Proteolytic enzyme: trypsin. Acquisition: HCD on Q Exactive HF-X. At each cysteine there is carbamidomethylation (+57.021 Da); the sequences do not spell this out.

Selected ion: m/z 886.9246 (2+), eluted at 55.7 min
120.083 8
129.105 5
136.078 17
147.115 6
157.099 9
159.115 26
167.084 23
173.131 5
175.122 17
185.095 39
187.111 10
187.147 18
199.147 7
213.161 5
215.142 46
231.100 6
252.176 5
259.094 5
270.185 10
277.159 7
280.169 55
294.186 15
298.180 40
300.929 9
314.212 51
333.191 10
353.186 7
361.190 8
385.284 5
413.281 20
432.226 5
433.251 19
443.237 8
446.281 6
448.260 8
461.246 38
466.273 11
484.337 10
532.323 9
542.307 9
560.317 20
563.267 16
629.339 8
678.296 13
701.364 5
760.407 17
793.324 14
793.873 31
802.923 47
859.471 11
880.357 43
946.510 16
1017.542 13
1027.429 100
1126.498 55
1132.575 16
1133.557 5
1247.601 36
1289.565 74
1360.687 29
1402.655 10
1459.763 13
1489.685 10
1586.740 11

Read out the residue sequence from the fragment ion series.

The neutral mass of the precursor (m/z 886.9246, 2+) is 1771.835 Da.

y series, C-terminal residue first, counted from water plus a proton (19.018):
y1 175.122: +156.104 = R
y(n) 361.190: +186.068 = tentatively W, or A + D, or E + G, order unknown
y(n) 432.226: +71.036 = A
y(n) 563.267: +131.041 = M
y(n) 678.296: +115.029 = D
y(n) 793.324: +115.028 = D
y(n) 880.357: +87.033 = S
y(n) 1027.429: +147.072 = F
y(n) 1126.498: +99.069 = V
y(n) 1289.565: +163.067 = Y
y(n) 1402.655: +113.090 = L/I
y(n) 1489.685: +87.030 = S
y(n) 1586.740: +97.055 = P
Beyond the last y ion, up to the whole peptide (MH+): 186.10 = tentatively S + V, order unknown

Result: <186.10>PSLYVFSDDMA<186.068>R, incomplete where a mass is shown. Read L as L or I.

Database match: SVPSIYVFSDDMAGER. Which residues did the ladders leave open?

Gap 186.10 -> SV (186.100)
Gap 186.068 -> GE (186.064)
Total: 1771.809 Da calculated, 1771.835 Da from the precursor.

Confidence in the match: firm
Fragment annotation: 120.08 [Imm-F]; 136.08 [Imm-Y]; 157.10 [int(PS-CO)]; 159.12 [a2]; 167.08 [int(PS-H2O)]; 175.12 [y1]; 185.10 [int(PS)]; 187.11 [b2]; 277.16 [int(IY)]; 280.17 [int(PSI-H2O)]; 298.18 [int(PSI)]; 353.19 [b4-H2O]; 361.19 [y3]; 432.23 [y4]; 461.25 [int(PSIY)]; 466.27 [b5-H2O]; 560.32 [int(PSIYV)]; 563.27 [y5]; 629.34 [b6-H2O]; 678.30 [y6]; 793.32 [y7]; 793.87 [y14++]; 880.36 [y8]; 1027.43 [y9]; 1126.50 [y10]; 1289.57 [y11]; 1402.66 [y12]; 1489.69 [y13]; 1586.74 [y14]
Apparently also in the isolation window: TLVVIDDASVNAEISAR (2+), giving 215.14 [b2]; 314.21 [b3]; 333.19 [y3]; 413.28 [b4]; 446.28 [y4]; 760.41 [y7]; 859.47 [y8]; 946.51 [y9]; 1017.54 [y10]; 1132.58 [y11]; 1247.60 [y12]; 1360.69 [y13]; 1459.76 [y14]